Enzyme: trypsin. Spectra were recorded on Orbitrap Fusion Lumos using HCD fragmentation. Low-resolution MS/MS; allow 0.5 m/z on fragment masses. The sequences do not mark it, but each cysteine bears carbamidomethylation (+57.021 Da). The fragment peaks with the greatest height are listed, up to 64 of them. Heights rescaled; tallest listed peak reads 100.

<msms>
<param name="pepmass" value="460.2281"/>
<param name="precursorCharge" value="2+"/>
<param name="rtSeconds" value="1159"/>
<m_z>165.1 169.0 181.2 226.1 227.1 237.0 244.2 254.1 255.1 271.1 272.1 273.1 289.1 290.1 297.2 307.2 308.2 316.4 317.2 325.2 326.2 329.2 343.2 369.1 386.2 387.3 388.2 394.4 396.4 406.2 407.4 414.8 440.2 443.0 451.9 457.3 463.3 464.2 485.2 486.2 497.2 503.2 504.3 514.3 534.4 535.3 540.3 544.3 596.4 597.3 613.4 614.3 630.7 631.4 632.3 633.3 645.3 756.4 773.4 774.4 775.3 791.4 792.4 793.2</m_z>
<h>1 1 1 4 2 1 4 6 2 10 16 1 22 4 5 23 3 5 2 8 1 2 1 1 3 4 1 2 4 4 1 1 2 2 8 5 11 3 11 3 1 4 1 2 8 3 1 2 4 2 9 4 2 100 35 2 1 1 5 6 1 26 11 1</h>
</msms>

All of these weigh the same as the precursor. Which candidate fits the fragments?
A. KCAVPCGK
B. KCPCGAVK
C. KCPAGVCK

Answer: C

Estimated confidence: 0.99
Assigned peaks:
mz,ion
271.1,b2-H2O
272.1,b2-NH3
289.1,b2
307.2,y2
316.4,y6^2
386.2,b3
396.4,y7^2
406.2,y3
407.4,y3 M+1
457.3,b4
463.3,y4
464.2,y4 M+1
514.3,b5
534.4,y5
535.3,y5 M+1
596.4,b6-NH3
613.4,b6
631.4,y6
632.3,y6 M+1
773.4,b7
774.4,y7-NH3
775.3,y7-NH3 M+1
791.4,y7
792.4,y7 M+1